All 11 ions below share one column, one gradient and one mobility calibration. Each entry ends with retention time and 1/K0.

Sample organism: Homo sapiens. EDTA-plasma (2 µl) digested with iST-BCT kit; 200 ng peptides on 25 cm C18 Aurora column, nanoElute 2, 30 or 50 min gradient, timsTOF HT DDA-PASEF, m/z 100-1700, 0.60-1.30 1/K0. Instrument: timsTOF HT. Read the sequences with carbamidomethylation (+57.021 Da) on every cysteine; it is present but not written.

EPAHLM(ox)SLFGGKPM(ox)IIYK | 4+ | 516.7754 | 25.7 min | 0.860
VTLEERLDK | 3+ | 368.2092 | 16.0 min | 0.688
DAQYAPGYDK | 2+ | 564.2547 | 13.3 min | 0.852
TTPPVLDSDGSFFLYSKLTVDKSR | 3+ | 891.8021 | 30.6 min | 1.044
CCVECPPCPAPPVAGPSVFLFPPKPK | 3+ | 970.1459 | 31.1 min | 1.057
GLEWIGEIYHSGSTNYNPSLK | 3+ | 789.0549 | 30.0 min | 0.930
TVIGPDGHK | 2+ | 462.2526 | 9.8 min | 0.805
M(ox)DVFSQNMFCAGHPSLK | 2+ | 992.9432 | 26.1 min | 1.165
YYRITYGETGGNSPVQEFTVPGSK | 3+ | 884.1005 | 26.2 min | 0.950
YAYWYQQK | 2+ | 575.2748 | 20.2 min | 0.901
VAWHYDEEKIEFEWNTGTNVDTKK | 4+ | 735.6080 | 26.1 min | 0.972